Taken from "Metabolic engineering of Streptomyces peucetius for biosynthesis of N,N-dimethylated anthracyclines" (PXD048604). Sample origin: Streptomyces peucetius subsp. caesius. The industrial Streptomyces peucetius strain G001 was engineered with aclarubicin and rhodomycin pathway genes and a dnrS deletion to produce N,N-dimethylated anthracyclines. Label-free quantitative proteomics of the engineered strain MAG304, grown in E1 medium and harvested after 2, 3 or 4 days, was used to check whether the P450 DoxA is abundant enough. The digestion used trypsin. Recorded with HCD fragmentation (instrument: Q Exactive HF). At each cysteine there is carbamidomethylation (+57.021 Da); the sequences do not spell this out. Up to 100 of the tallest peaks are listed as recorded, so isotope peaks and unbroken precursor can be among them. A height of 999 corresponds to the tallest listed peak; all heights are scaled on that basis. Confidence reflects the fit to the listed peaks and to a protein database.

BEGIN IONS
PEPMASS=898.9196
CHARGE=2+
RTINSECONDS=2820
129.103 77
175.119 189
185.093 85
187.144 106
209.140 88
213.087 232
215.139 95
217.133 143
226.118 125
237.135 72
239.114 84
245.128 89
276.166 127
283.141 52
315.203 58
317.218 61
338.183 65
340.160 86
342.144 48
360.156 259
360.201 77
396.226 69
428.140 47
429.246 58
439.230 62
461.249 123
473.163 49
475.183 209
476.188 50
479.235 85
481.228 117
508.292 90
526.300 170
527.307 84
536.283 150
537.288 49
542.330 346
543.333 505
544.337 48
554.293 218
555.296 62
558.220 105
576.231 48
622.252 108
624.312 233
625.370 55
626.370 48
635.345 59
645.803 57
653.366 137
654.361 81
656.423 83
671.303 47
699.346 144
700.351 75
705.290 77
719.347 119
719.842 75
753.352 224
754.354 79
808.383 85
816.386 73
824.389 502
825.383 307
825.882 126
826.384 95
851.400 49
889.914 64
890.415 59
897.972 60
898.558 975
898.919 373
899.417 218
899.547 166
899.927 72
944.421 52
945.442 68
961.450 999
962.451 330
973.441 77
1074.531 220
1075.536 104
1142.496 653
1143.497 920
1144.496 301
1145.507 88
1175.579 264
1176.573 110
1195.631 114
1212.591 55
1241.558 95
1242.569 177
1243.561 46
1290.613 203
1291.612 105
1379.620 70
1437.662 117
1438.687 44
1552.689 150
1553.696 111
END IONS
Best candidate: FPDFDTIHAEYTGQR
Certainty: almost certain
Close rivals: n/a
Molecular formula: C81H113N21O26
Theoretical neutral mass: 1795.8166 Da
Precursor error: +4.5 ppm
Matched intensity: 43%
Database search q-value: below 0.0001
Annotation: y8 (961.450), y7 (824.389), p 2+ (898.919), y8 isotope (962.451), y10 (1175.579), b3 (360.156), y5 (624.312), y6 (753.352), y9 (1074.531), p 2+ isotope (899.417), int(PDFD) (475.183), y11 (1290.613), y1 (175.119), y13 (1552.689), a2 (217.133), y4 (461.249), y12 2+ (719.347), y8 2+ (481.228), y12 (1437.662), y13 isotope (1553.696), y10 isotope (1176.573), b5 (622.252), y11 isotope (1291.612), y9 isotope (1075.536), b2 (245.128), y6 isotope (754.354), b6-H2O (705.290), b8 (973.441), y3 (360.201), y12 2+ isotope (719.842), y14-H2O 2+ (816.386), p 2+ 2nd isotope (899.927), a8 (945.442), p-H2O 2+ (889.914), p-H2O 2+ isotope (890.415), y11 2+ (645.803), y8-NH3 (944.421), int(PDFD) isotope (476.188), int(PDFDT) (576.231), b3-H2O (342.144)